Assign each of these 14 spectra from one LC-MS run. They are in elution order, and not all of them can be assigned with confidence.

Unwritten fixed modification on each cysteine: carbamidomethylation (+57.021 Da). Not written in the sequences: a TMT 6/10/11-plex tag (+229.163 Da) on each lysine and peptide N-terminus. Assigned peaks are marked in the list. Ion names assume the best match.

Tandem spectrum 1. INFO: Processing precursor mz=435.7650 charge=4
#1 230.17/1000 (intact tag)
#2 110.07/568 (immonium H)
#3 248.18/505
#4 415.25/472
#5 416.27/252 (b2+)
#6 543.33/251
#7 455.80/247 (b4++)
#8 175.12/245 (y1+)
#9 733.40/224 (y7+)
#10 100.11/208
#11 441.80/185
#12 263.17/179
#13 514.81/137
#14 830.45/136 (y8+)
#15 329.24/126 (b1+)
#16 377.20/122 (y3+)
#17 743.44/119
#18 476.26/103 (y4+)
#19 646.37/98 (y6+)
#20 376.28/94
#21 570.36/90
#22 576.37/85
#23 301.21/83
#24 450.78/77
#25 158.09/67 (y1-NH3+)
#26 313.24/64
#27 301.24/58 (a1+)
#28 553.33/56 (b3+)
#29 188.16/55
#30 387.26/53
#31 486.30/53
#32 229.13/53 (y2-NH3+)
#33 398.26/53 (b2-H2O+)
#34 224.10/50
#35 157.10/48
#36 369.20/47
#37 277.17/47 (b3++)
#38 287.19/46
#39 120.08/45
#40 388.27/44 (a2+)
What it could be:
1. VSHKPSGLVMAR (confidence 99%)
Chemical formula: C71[13C]8H136N20[15N]2O19S | Precursor mass error: +1.6 ppm | Explained intensity: 54% | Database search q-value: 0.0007

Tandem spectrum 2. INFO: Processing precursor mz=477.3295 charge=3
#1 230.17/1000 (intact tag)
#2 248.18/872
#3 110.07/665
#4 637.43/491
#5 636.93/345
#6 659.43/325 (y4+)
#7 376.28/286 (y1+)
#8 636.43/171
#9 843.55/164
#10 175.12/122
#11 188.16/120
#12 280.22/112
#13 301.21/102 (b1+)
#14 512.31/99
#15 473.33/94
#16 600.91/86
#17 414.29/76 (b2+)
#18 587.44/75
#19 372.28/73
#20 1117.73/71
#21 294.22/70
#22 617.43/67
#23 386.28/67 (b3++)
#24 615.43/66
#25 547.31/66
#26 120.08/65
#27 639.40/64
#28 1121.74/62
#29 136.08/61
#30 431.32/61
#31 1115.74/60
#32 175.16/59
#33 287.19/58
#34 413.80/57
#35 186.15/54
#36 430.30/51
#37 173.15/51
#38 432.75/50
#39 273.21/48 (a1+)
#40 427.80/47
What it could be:
1. ALKPSVK (confidence 70%)
2. KLAVSPK (confidence 10%)
3. something else (confidence 20%)
Another sequence also explains some of the peaks.

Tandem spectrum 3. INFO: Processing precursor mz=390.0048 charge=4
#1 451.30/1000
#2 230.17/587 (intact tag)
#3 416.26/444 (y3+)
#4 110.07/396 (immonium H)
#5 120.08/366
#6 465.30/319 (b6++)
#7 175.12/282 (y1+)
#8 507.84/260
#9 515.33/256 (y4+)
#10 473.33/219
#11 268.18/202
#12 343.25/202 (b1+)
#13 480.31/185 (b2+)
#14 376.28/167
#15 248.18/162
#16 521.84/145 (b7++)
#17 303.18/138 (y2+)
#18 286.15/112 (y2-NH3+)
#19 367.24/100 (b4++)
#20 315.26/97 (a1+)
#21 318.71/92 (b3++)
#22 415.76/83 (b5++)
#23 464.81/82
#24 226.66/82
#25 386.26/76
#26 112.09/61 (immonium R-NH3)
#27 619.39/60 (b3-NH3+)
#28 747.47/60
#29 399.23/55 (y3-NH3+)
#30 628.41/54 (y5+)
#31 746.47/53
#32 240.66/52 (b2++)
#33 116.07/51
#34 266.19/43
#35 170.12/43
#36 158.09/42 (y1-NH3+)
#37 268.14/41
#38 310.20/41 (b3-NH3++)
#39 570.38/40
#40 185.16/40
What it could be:
1. LHRPPVIVLQR (confidence 99%)
Chemical formula: C69[13C]4H126N21[15N]O15 | Precursor mass error: +1.5 ppm | Explained intensity: 56% | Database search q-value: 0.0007

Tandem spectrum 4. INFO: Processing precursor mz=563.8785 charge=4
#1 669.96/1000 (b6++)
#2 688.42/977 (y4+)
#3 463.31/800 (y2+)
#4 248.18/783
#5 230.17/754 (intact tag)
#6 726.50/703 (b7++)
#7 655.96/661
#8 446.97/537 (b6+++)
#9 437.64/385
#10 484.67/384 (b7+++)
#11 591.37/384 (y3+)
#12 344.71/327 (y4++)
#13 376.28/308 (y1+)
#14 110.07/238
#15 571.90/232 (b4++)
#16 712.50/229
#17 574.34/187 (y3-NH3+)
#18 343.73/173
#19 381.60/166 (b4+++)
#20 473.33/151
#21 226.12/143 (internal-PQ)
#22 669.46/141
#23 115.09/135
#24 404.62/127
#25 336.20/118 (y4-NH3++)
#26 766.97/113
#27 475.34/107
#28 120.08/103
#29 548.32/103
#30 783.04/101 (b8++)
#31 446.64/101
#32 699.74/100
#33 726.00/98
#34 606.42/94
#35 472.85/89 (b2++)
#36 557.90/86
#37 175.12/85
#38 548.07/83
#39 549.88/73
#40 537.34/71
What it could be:
1. KKPTPVLLPQSK (confidence 99%)
Chemical formula: C94[13C]16H190N20[15N]4O24 | Precursor mass error: +2.0 ppm | Explained intensity: 63% | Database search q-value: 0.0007

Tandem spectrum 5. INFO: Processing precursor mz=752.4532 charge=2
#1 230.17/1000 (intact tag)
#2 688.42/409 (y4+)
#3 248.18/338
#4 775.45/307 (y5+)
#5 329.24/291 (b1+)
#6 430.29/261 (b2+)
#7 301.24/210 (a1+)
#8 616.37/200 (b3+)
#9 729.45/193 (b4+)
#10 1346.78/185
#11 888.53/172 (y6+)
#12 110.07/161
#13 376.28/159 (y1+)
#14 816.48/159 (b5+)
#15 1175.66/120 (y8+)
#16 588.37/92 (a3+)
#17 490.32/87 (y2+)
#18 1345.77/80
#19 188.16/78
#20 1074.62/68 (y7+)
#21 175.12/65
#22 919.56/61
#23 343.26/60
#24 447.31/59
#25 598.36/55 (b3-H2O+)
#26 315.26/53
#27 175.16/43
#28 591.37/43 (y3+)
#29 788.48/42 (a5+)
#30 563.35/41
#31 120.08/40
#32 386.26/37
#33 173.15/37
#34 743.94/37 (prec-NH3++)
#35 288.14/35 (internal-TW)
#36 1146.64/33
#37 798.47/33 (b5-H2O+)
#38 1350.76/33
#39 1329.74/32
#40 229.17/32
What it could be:
1. VTWLSPTNK (confidence 99%)
Chemical formula: C64[13C]8H116N14[15N]2O18 | Precursor mass error: +3.7 ppm | Explained intensity: 73% | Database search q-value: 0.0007

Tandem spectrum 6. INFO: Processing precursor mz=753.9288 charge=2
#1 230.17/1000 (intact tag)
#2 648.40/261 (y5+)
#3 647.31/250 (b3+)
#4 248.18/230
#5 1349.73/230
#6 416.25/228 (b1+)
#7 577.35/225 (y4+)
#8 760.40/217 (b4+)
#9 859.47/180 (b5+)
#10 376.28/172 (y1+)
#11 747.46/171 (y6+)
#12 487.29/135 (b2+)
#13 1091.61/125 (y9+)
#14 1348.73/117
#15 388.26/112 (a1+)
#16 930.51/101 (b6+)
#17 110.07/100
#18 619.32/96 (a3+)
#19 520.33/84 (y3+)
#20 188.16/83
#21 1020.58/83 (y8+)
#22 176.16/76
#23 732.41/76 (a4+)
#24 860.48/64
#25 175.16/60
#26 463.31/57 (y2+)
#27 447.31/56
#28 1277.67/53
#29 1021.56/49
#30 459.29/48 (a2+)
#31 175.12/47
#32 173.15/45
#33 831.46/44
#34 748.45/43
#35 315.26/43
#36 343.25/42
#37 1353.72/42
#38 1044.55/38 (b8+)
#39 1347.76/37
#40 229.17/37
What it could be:
1. WACLVAGGSK (confidence 99%)
Chemical formula: C62[13C]8H113N15[15N]2O17S | Precursor mass error: +0.0 ppm | Explained intensity: 71% | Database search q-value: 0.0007

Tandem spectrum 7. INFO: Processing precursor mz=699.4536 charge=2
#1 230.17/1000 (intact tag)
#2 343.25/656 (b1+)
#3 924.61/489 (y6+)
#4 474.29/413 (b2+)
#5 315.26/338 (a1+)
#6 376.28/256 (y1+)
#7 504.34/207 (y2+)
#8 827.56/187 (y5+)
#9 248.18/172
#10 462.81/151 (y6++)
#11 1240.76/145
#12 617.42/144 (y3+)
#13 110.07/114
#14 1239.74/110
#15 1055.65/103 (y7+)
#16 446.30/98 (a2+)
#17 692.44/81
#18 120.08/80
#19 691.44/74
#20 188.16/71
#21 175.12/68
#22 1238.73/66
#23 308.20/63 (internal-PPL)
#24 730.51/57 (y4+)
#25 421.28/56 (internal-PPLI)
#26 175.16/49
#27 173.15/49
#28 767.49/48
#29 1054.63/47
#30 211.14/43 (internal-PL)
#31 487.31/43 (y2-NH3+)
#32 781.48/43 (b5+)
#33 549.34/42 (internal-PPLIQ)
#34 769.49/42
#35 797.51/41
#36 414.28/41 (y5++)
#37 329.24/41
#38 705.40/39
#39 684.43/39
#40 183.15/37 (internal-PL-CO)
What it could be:
1. LMPPLIQK (confidence 99%)
Chemical formula: C60[13C]8H118N12[15N]2O14S | Precursor mass error: +3.2 ppm | Explained intensity: 76% | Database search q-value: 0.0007

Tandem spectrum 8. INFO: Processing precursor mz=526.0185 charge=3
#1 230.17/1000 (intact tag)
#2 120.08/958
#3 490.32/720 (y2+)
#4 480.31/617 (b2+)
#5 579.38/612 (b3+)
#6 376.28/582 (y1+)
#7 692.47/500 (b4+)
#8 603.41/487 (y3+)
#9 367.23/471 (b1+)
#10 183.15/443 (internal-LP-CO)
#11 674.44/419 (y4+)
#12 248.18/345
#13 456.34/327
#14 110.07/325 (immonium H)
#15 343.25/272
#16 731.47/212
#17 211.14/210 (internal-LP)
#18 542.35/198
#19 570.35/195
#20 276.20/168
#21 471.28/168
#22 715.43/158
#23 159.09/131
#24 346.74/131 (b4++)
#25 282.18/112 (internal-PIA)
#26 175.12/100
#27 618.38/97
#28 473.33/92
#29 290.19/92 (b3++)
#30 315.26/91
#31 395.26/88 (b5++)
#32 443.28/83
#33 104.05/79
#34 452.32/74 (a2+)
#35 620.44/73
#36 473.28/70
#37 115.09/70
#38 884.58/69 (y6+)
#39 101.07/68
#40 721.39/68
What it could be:
1. HLVLPIALNK (confidence 99%)
Chemical formula: C69[13C]8H132N16[15N]2O16 | Precursor mass error: +3.7 ppm | Explained intensity: 63% | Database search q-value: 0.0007

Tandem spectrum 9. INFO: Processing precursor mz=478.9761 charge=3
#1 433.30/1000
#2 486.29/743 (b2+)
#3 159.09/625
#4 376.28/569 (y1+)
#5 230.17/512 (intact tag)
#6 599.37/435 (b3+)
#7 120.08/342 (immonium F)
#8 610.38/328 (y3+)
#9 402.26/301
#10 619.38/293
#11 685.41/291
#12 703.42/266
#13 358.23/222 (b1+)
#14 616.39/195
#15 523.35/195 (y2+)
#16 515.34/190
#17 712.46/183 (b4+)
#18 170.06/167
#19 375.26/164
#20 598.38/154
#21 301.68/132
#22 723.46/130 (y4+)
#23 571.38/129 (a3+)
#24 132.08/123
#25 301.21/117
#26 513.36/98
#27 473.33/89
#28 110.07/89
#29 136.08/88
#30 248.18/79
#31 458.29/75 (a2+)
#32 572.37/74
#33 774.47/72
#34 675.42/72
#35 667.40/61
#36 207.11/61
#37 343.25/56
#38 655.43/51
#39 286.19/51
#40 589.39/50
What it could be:
1. QQILLSFK (confidence 99%)
Chemical formula: C62[13C]8H117N13[15N]2O16 | Precursor mass error: +3.7 ppm | Explained intensity: 44% | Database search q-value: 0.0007

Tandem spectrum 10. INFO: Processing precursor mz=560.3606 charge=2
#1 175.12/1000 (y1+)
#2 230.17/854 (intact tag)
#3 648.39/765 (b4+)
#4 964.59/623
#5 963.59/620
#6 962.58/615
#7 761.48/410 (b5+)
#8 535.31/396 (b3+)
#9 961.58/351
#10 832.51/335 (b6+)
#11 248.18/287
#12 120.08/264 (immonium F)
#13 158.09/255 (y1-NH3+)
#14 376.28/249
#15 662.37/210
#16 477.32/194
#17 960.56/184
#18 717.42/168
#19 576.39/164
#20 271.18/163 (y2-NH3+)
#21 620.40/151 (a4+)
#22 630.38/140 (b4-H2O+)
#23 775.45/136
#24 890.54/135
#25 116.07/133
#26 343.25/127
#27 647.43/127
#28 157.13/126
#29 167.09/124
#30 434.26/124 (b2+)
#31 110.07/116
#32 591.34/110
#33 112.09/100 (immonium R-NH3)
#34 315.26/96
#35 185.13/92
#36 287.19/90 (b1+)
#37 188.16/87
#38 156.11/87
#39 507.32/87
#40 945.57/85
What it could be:
1. GFTLIALR (confidence 99%)
Chemical formula: C50[13C]4H91N12[15N]O12 | Precursor mass error: +4.6 ppm | Explained intensity: 49% | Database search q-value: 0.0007

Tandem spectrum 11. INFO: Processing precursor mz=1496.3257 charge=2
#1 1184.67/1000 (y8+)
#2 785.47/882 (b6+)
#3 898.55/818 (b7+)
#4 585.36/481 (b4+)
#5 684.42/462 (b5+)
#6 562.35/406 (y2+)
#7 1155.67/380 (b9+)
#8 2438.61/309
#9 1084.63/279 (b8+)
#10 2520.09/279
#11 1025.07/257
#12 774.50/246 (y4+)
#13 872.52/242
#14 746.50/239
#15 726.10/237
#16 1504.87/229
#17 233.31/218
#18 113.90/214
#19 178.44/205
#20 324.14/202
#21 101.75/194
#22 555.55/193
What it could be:
1. AGQVVTIWAAGAGATHSPPTDLVWK (confidence 90%)
Chemical formula: C132[13C]8H217N33[15N]2O37 | Precursor mass error: -0.5 ppm | Explained intensity: 62% | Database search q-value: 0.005

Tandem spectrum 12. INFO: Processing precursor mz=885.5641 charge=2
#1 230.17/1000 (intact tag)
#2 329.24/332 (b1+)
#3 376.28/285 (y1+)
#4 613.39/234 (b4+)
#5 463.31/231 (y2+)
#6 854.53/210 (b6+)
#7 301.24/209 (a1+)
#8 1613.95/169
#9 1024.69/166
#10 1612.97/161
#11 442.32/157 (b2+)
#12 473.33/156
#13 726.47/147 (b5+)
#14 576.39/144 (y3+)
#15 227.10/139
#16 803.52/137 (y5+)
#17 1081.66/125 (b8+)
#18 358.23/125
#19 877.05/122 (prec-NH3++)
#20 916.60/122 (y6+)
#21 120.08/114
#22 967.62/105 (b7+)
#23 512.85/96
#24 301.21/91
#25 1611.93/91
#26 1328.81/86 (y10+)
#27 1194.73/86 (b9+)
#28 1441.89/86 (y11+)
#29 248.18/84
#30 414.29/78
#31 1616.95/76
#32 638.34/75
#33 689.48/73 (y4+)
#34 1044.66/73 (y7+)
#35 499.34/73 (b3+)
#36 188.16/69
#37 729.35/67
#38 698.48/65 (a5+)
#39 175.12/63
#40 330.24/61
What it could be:
1. VLGNLQLNLLSK (confidence 99%)
Chemical formula: C75[13C]8H146N18[15N]2O21 | Precursor mass error: -2.5 ppm | Explained intensity: 69% | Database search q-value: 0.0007

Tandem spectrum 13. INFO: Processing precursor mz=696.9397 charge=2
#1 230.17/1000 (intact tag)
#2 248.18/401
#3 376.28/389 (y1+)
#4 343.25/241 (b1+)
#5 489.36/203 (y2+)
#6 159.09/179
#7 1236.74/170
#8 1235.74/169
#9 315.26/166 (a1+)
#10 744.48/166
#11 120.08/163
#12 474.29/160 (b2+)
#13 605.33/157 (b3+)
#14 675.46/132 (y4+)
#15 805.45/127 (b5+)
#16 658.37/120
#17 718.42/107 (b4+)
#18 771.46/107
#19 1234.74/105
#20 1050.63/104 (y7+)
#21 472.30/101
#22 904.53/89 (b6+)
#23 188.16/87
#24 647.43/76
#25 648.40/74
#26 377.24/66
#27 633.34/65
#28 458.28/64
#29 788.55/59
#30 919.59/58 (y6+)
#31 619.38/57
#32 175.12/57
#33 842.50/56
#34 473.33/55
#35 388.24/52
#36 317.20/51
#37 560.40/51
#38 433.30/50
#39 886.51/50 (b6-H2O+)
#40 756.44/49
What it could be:
1. IMMLSVLK (confidence 99%)
Chemical formula: C58[13C]8H119N11[15N]2O14S2 | Precursor mass error: -0.1 ppm | Explained intensity: 53% | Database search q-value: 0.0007

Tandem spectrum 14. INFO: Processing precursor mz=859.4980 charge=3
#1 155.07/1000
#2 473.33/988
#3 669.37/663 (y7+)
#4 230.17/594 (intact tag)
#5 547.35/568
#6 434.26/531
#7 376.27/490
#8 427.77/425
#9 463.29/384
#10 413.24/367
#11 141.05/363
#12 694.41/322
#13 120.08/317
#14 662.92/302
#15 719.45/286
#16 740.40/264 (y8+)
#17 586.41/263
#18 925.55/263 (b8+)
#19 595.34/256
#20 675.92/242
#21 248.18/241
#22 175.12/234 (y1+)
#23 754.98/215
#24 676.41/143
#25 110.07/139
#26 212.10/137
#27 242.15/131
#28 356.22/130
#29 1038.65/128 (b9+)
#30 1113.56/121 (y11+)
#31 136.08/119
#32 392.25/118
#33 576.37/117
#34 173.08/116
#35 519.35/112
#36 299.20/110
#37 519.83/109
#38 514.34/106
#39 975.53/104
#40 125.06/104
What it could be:
1. ALLAGQAALLQALMELAPASAPAR (confidence 90%)
Chemical formula: C112[13C]4H199N30[15N]O32S | Precursor mass error: -0.0 ppm | Explained intensity: 19% | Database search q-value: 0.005

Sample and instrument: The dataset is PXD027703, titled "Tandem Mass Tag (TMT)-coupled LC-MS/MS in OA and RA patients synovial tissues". Taxon: Homo sapiens. The sample: run type: fraction series; material: synovial tissue; mixed groups: rheumatoid arthritis pools and osteoarthritis pools; extract: high pH reversed-phase peptide fraction. Digest: trypsin. Precursors were fragmented using HCD; instrument: Q Exactive.